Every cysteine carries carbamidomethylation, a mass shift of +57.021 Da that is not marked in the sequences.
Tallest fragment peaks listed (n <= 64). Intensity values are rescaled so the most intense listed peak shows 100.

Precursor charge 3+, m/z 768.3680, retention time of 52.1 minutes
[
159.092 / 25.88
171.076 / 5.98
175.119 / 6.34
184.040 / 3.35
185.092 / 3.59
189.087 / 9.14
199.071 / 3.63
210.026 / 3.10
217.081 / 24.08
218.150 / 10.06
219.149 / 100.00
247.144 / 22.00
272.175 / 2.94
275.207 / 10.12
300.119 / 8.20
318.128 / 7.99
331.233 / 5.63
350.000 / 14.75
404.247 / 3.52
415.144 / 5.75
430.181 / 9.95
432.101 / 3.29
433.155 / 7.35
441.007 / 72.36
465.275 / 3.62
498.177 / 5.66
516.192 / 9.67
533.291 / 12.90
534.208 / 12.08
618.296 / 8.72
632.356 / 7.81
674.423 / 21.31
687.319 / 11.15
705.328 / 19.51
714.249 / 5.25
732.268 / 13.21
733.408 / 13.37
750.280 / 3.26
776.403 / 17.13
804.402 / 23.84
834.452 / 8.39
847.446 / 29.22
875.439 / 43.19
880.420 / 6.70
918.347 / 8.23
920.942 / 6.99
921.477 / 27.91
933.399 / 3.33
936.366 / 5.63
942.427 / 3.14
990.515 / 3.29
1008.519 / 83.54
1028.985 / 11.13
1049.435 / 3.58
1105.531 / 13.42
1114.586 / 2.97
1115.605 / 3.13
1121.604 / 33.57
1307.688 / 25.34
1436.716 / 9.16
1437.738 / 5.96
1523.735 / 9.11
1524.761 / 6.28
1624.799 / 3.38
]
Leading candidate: FVSETDTSEWISSTTVEEKK
Confidence in the match: confident, 99%
Chemical formula: C100H155N23O39
Monoisotopic mass: 2302.0853 Da
Error: -1.3 ppm
Matched intensity: 56%
Backbone bonds with an ion: 15 of 19
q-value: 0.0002
Protein: Versican core protein (VCAN, P13611)
Measured neutral mass: 2302.082 Da
Annotation:
[
159.092 / 25.88 [immonium W]
171.076 / 5.98 [internal-TS-H2O]
175.119 / 6.34 [?]
184.040 / 3.35 [?]
185.092 / 3.59 [?]
189.087 / 9.14 [internal-TS]
199.071 / 3.63 [internal-SE-H2O]
210.026 / 3.10 [?]
217.081 / 24.08 [internal-SE]
218.150 / 10.06 [?]
219.149 / 100.00 [a2]
247.144 / 22.00 [b2]
272.175 / 2.94 [?]
275.207 / 10.12 [y2]
300.119 / 8.20 [internal-SET-H2O]
318.128 / 7.99 [internal-SET]
331.233 / 5.63 [?]
350.000 / 14.75 [?]
404.247 / 3.52 [y3]
415.144 / 5.75 [?]
430.181 / 9.95 [?]
432.101 / 3.29 [?]
433.155 / 7.35 [internal-SETD]
441.007 / 72.36 [?]
465.275 / 3.62 [?]
498.177 / 5.66 [?]
516.192 / 9.67 [?]
533.291 / 12.90 [y4]
534.208 / 12.08 [?]
618.296 / 8.72 [?]
632.356 / 7.81 [y5]
674.423 / 21.31 [?]
687.319 / 11.15 [?]
705.328 / 19.51 [?]
714.249 / 5.25 [?]
732.268 / 13.21 [?]
733.408 / 13.37 [y6]
750.280 / 3.26 [?]
776.403 / 17.13 [?]
804.402 / 23.84 [y14-NH3^2]
834.452 / 8.39 [y7]
847.446 / 29.22 [?]
875.439 / 43.19 [?]
880.420 / 6.70 [?]
918.347 / 8.23 [?]
920.942 / 6.99 [y16^2]
921.477 / 27.91 [y8]
933.399 / 3.33 [?]
936.366 / 5.63 [?]
942.427 / 3.14 [?]
990.515 / 3.29 [y9-H2O]
1008.519 / 83.54 [y9]
1028.985 / 11.13 [y18^2]
1049.435 / 3.58 [?]
1105.531 / 13.42 [?]
1114.586 / 2.97 [?]
1115.605 / 3.13 [?]
1121.604 / 33.57 [y10]
1307.688 / 25.34 [y11]
1436.716 / 9.16 [y12]
1437.738 / 5.96 [?]
1523.735 / 9.11 [y13]
1524.761 / 6.28 [?]
1624.799 / 3.38 [y14]
]

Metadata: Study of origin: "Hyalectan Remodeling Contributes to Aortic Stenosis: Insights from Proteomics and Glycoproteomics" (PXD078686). Material from Homo sapiens was analysed. Conditions of this sample: material: aortic valve leaflet; extract: 4 M guanidine hydrochloride extract (core matrisome), deglycosylated. Digestion protease: trypsin. The measurements used Q Exactive HF as the mass spectrometer and HCD for fragmentation.